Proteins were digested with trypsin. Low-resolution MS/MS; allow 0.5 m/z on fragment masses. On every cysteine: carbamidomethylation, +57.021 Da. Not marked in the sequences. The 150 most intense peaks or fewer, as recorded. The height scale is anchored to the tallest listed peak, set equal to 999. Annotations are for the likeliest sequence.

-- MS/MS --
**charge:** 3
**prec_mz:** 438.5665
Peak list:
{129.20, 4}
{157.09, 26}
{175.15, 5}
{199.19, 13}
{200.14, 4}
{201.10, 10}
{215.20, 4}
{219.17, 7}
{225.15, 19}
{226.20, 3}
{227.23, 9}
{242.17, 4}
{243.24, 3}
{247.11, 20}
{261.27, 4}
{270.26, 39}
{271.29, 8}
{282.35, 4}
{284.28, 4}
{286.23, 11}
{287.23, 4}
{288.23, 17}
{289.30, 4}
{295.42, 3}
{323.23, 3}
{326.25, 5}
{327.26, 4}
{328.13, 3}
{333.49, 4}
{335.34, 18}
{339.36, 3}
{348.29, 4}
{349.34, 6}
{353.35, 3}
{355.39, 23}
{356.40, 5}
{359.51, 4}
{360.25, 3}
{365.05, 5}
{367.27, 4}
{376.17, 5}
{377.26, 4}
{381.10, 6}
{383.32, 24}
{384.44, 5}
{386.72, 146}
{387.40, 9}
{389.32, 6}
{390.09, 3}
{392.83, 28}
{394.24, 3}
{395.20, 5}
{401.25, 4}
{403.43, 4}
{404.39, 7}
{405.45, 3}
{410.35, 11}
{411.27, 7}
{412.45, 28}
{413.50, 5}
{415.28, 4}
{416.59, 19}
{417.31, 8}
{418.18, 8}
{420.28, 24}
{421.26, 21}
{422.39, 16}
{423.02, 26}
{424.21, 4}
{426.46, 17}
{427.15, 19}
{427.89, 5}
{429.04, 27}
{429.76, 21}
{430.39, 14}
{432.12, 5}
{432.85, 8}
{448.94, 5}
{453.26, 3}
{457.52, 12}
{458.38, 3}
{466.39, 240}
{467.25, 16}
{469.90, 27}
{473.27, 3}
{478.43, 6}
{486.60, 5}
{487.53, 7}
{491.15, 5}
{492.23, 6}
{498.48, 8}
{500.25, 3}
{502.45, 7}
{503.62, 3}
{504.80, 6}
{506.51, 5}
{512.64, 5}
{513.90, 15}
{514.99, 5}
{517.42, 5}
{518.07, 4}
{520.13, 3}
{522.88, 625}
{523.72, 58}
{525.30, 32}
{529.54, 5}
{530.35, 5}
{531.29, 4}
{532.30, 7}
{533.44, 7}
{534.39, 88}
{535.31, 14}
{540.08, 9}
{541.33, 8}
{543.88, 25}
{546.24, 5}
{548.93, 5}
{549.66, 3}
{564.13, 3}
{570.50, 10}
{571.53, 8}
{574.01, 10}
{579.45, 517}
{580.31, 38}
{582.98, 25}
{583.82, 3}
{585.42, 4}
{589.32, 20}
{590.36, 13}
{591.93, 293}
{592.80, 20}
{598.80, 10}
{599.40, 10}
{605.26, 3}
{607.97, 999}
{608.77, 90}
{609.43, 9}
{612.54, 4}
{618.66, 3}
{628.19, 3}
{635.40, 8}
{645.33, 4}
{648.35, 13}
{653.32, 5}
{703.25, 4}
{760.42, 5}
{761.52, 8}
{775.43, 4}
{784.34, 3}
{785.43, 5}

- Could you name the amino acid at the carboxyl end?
  Residue: arginine (R).

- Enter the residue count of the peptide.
  11 residues in total.

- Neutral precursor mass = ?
  (m/z − 1.00728) × 3 = 1312.678 Da.

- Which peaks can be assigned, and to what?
  383.32: b4, 384.44: b4 13C, 386.72: y9+++, 392.83: y6++, 466.39: y7++, 522.88: y8++, 579.45: y9++, 607.97: y10++

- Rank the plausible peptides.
  VGIIFDHDELR
Reliability: 99%

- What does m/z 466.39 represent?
  The signal at m/z 466.39 is annotated y7++: the last 7 residues (FDHDELR), charge 2+.

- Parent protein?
  Arrestin C-terminal-like domain-containing protein (A0A8W8N823), residues 16 to 26; it is shared, with other genes numbering 2.

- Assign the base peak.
  m/z 607.97 is assigned as y10++, that is, the last 10 residues (GIIFDHDELR), charge 2+.